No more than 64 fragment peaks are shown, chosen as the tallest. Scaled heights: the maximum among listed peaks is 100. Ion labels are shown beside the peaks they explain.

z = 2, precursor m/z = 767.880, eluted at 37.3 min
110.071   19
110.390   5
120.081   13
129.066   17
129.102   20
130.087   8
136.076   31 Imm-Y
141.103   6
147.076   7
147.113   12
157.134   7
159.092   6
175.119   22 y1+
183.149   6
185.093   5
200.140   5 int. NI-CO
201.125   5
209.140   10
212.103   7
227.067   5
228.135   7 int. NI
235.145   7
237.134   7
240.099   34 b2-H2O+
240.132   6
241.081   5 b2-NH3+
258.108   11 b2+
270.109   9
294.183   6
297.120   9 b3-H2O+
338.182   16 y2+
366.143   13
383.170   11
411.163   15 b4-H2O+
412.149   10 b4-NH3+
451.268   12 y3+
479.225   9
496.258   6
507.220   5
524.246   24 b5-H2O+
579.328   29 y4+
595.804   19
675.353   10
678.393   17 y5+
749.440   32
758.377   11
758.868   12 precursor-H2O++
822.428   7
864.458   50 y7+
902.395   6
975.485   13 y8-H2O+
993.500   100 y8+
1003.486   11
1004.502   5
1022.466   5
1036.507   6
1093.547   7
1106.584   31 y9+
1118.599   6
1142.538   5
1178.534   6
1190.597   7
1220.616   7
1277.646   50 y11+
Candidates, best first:
1) EQGNIEDAVQLYR | secure, 99%
Modified residues: none; Calculated mass: 1533.7423 Da; Share of listed intensity explained: 56%; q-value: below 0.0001; Order not fixed by the main ion series: E1-Q2, G3-N4, D7-A8

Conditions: The biological material was derived from Scophthalmus maximus. Conditions of this sample: material: liver lipid droplets; time: 48 hours post-injection; treatment: PBS injection (control). For digestion, trypsin was used. Fragment spectra were generated by HCD and measured on Q Exactive HF.